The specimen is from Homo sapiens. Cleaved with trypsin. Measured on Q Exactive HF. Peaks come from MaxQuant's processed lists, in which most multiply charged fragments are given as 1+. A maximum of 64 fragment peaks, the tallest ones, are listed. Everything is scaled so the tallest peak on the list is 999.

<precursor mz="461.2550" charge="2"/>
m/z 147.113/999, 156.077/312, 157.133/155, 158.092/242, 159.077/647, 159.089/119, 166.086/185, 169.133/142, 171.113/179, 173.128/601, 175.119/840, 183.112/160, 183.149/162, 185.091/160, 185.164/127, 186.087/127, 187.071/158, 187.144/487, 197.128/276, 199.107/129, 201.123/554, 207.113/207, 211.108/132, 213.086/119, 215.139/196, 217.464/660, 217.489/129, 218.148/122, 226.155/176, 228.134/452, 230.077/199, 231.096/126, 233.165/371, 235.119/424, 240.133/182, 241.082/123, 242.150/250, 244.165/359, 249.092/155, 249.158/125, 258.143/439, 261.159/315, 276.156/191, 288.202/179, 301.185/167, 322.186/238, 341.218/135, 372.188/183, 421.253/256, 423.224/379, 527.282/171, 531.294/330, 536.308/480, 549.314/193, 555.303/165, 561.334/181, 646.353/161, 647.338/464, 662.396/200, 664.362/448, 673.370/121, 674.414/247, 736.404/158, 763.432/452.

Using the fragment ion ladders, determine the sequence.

The 2+ precursor at m/z 461.2550 corresponds to a neutral mass of 920.495 Da.

y ions read from the C-terminal end; the starting point is water plus a proton (19.018):
y1 147.113: +128.095 = K
y2 276.156: +129.043 = E
y3 423.224: +147.068 = F
y4 536.308: +113.084 = L/I
y5 664.362: +128.054 = Q
y6 763.432: +99.070 = V
How far from the last y ion to MH+? 158.07 = a gap that may be A + S, or G + T (this step gives no order)

b ladder, starting at 1.007 for a proton, read from the N-terminus:
b2 159.077: +158.070 = a gap that may be A + S, or G + T (this step gives no order)
b3 258.143: +99.066 = V
b? 646.353: +388.210 = a stretch that the mass alone does not identify
Gap from the last b ion to MH+ - H2O: 257.14 = a gap that may be E + K, or R + T (this step gives no order)

The steps fix [158.070 Da]VQLFEK, where a mass stands for residues that they leave open. Leu and Ile weigh the same, so both are written L.

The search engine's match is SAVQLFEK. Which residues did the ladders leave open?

SA accounts for the 158.070 gap (calc. 158.069).
Calculated mass 920.497 Da; observed 920.495 Da.

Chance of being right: 0.99
Annotated peaks: 147.113 [y1], 159.077 [b2], 240.133 [b3-H2O], 258.143 [b3], 276.156 [y2], 341.218 [VQL internal], 423.224 [y3], 536.308 [y4], 646.353 [b6], 647.338 [y5-NH3], 664.362 [y5], 763.432 [y6]